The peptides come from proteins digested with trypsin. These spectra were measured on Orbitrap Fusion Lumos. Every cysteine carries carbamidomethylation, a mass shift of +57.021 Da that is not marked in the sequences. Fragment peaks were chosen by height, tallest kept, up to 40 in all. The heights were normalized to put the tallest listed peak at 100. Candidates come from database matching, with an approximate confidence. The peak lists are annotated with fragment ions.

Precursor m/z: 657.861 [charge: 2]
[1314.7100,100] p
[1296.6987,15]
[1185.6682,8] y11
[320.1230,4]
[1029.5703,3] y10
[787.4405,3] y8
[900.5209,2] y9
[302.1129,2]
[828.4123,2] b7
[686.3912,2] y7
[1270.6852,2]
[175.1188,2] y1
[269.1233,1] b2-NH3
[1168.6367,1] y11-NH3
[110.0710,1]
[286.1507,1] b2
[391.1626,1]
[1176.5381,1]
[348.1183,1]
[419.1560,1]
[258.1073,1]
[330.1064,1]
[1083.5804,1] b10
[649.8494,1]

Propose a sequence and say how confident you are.
ERELTAQIAAGR
Chance of being right: 0.99